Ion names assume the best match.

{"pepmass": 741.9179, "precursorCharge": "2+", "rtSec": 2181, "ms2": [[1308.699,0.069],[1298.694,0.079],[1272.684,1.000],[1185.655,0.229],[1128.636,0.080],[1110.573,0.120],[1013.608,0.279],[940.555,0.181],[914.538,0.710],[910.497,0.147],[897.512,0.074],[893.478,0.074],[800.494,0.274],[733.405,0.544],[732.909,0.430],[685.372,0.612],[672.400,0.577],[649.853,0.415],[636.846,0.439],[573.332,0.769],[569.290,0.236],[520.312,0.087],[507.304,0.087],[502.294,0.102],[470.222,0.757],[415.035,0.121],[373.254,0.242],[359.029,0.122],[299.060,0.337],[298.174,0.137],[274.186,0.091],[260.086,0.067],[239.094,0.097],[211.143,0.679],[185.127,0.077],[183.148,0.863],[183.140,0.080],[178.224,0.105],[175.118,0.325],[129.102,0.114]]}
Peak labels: 175.118 y1, 183.148 a2, 211.143 b2, 260.086 SGD internal, 274.186 y2, 298.174 b3, 373.254 y3, 470.222 b5, 502.294 y4, 507.304 y9(2+), 569.290 b6, 573.332 y5, 636.846 y12(2+), 672.400 y6, 732.909 prec-H2O(2+), 733.405 prec-NH3(2+), 800.494 y7, 897.512 y8-NH3, 910.497 b9, 914.538 y8, 1013.608 y9, 1110.573 b11, 1128.636 y10, 1185.655 y11, 1272.684 y12, 1308.699 b13
Interpretation: (+26)-LASGDVNKVAEVVR
Estimated confidence: tentative

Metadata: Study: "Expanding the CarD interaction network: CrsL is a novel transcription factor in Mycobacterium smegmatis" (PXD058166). Derived from Mycolicibacterium smegmatis. The sample: material: cells; genotype: CarD-FLAG; treatment: anhydrotetracycline induction; dose: 1 ng/mL anhydrotetracycline; time: stationary phase (24 h); medium: Middlebrook 7H9 with 0.2% glycerol and 0.05% Tween 80; extract: anti-FLAG immunoprecipitation eluate. Peptides were produced with trypsin as the protease. Instrument: Orbitrap Fusion Lumos; fragmentation: HCD.